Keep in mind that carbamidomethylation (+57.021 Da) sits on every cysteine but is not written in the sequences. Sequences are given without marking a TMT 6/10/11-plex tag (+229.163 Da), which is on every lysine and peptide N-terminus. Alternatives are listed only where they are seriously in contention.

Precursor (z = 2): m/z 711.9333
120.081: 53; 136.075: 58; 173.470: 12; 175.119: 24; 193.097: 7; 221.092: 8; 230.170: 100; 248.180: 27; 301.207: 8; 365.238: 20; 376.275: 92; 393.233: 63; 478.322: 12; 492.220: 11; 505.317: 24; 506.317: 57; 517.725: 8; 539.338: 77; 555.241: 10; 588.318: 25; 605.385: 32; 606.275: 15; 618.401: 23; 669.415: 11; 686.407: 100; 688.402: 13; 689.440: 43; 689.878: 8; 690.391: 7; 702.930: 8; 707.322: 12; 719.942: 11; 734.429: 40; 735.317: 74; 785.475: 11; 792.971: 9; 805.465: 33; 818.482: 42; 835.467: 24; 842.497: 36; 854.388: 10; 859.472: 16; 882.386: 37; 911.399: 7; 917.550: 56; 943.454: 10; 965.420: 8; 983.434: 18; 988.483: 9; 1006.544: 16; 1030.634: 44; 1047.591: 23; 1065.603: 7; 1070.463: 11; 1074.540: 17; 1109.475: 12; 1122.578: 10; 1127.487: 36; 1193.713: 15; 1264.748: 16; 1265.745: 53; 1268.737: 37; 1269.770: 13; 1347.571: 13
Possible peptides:
  YIVEALEK, confident
Modifications: only the fixed ones
Molecular formula: C61[13C]8H113N11[15N]2O18
Theoretical neutral mass: 1421.8536 Da
Matched intensity: 44%
Bonds covered: 7 of 7
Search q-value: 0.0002
Organism: Chaetomium thermophilum
Peak labels:
120.081: 53 (none); 136.075: 58 (imm. Y); 173.470: 12 (none); 175.119: 24 (none); 193.097: 7 (none); 221.092: 8 (none); 230.170: 100 (tag ion); 248.180: 27 (none); 301.207: 8 (none); 365.238: 20 (a1); 376.275: 92 (y1); 393.233: 63 (b1); 478.322: 12 (a2); 492.220: 11 (none); 505.317: 24 (y2); 506.317: 57 (b2); 517.725: 8 (none); 539.338: 77 (none); 555.241: 10 (none); 588.318: 25 (none); 605.385: 32 (b3); 606.275: 15 (none); 618.401: 23 (y3); 669.415: 11 (none); 686.407: 100 (none); 688.402: 13 (none); 689.440: 43 (y4); 689.878: 8 (none); 690.391: 7 (none); 702.930: 8 (precursor-H2O(2+)); 707.322: 12 (none); 719.942: 11 (none); 734.429: 40 (b4); 735.317: 74 (none); 785.475: 11 (none); 792.971: 9 (none); 805.465: 33 (b5); 818.482: 42 (y5); 835.467: 24 (none); 842.497: 36 (none); 854.388: 10 (none); 859.472: 16 (none); 882.386: 37 (none); 911.399: 7 (none); 917.550: 56 (y6); 943.454: 10 (none); 965.420: 8 (none); 983.434: 18 (none); 988.483: 9 (none); 1006.544: 16 (none); 1030.634: 44 (y7); 1047.591: 23 (b7); 1065.603: 7 (none); 1070.463: 11 (none); 1074.540: 17 (none); 1109.475: 12 (none); 1122.578: 10 (none); 1127.487: 36 (none); 1193.713: 15 (none); 1264.748: 16 (none); 1265.745: 53 (none); 1268.737: 37 (none); 1269.770: 13 (none); 1347.571: 13 (none)
Probably co-isolated: ATADLTGFLER (2+), giving y1 175.119, b4 588.318, y7 835.467, b7 859.472, b8 1006.544, y10 1122.578

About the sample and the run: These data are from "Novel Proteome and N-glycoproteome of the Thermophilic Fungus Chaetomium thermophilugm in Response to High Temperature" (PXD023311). The sample originates from Thermochaetoides thermophila. Experimental condition: strain: CGMCC 3.17990; material: mycelium; medium: CCM medium; time: 3 days growth; temperature: 30, 50 and 55 °C mixed in one TMT set; fraction: 3. The peptides come from proteins digested with trypsin. Which instrument and fragmentation? Q Exactive Plus and HCD.